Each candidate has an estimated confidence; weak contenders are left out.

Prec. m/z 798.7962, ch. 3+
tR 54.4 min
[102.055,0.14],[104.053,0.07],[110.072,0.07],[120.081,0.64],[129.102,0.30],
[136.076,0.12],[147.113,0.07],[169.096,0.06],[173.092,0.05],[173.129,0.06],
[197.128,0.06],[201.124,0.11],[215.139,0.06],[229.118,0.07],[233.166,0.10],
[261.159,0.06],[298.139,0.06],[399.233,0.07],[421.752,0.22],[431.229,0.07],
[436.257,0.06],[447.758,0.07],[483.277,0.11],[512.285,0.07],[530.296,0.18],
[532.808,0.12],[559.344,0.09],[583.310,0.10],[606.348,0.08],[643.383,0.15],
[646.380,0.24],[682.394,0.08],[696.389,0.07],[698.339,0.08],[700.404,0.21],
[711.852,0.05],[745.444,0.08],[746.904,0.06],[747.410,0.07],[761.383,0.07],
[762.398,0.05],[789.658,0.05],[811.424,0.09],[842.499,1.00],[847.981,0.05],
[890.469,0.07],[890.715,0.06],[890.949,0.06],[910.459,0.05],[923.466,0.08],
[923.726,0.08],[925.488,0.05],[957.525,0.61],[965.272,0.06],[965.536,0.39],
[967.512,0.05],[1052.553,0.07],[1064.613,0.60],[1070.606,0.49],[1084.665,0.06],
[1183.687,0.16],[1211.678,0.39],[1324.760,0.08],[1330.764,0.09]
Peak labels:
147.11	y1
559.34	y5
646.38	y6
745.44	y7
842.50	y8
421.75	y8++
957.53	y9
1070.61	y10
1183.69	y11
1330.76	y12
847.98	y16++
169.10	b2
431.23	b4
530.30	b5
643.38	b6
700.40	b7
965.54	b10
1064.61	b11
1211.68	b12
1324.76	b13
129.10	y1-H2O
512.29	b5-H2O
682.39	b7-H2O
197.13	internal-PV
201.12	internal-ID-CO
229.12	internal-ID
233.17	internal-FI-CO
261.16	internal-FI
583.31	internal-PVSGEL
102.06	immonium E
120.08	immonium F
136.08	immonium Y
Likeliest peptide: APYVVLGPPAVFIIDPVSGELIK
Estimated confidence: 95%
PTMs: none
Precursor mass error: +2.4 ppm
Cleavages seen: 15 of 22
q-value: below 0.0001
Organism: Akkermansia muciniphila

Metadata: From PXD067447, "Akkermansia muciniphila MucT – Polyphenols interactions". Species: Akkermansia muciniphila ATCC BAA-835. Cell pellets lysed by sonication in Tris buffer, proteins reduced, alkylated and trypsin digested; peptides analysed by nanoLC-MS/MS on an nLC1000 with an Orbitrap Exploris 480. The sample: strain: MucT (ATCC BAA-835); material: cells; medium: basal medium; treatment: vehicle control; time: 12 h. The proteins had been digested by trypsin. The fragmentation method was HCD, and the measurements were made on Orbitrap Exploris 480.